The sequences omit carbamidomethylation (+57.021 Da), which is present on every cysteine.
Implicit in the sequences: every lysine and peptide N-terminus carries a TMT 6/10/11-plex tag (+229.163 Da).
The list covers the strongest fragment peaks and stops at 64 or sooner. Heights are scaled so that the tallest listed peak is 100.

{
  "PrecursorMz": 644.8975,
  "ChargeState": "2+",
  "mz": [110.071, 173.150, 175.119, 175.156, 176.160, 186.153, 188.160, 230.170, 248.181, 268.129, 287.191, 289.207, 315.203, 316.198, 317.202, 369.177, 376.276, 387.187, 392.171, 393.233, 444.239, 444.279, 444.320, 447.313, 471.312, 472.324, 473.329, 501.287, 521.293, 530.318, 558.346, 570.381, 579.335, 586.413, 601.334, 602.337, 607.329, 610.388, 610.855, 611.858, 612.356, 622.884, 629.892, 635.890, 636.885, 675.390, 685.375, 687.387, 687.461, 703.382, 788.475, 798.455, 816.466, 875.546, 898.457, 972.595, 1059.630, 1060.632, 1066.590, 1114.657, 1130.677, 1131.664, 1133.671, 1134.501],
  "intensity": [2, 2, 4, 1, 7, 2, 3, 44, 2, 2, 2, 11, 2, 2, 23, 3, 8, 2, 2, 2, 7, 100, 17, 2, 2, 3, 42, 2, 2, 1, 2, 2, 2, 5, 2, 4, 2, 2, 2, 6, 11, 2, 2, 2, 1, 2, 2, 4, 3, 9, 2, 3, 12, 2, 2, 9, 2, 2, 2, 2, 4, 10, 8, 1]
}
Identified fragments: y1 at 376.276, y2 at 473.329, y3 at 586.413, y4 at 687.461, y6 at 875.546, y7 at 972.595, b1 at 317.202, b3 at 501.287, b4 at 602.337, b5 at 703.382, b6 at 816.466, b5-H2O at 685.375, b6-H2O at 798.455, a1 at 289.207, a5 at 675.390, a6 at 788.475, parent-H2O^2 at 635.890, int. PSTT at 387.187, tag ion at 230.170
Proposed peptide: SPSTTLPK
Assignment confidence: confident
PTMs: only the fixed ones | Molecular formula: C52[13C]8H103N11[15N]2O17 | Precursor mass error: +0.0 ppm | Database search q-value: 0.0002 | Source protein: Microtubule-associated protein 4 (Map4, Q5M7W5) | Position in protein: 799-806 | Taxon: Rattus norvegicus

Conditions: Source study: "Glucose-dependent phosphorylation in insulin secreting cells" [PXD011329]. This one is from Rattus norvegicus. Recorded for this sample: strain: INS-1E; material: cell lysate; medium: Krebs-Ringer bicarbonate HEPES buffer; multiplexed conditions: high glucose 16.7 mM and low glucose 2.5 mM at 5, 30 and 60 min. Proteolytic enzyme: trypsin. Analysis was carried out on LTQ Orbitrap Elite.